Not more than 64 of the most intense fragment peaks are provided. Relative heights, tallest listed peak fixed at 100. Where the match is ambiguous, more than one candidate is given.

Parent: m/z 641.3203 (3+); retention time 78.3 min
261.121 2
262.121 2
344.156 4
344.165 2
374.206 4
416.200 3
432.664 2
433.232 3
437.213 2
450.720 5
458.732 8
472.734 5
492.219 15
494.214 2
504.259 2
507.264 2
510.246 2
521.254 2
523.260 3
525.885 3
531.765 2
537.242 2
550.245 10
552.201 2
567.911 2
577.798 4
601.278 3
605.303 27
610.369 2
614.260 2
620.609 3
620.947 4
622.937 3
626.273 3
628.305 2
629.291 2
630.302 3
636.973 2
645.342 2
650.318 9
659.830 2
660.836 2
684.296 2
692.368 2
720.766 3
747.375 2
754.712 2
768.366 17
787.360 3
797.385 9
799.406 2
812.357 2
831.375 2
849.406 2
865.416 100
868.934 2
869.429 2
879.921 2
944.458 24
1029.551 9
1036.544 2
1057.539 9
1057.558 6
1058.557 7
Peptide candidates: {"LGENHVFFLPYLMGER": "probable"}
Modified residues: none | Elemental formula: C90H132N22O23S | Monoisotopic mass: 1920.9556 Da | Error: -8.6 ppm | Explained intensity: 62% | Backbone bonds with an ion: 7 of 15 | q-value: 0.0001 | Residues the ladder does not order: L1-V6, M13-R16
Matched peaks:
- int(PY), 261.121
- y3-17, 344.156
- int(LPY), 374.206
- b8(2+), 472.734
- y4, 492.219
- b10(2+), 577.798
- y5, 605.303
- y10-17(2+), 628.305
- b6, 650.318
- y6, 768.366
- b7, 797.385
- y7, 865.416
- b8, 944.458
- b9, 1057.539

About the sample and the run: Proteolysis was carried out with trypsin.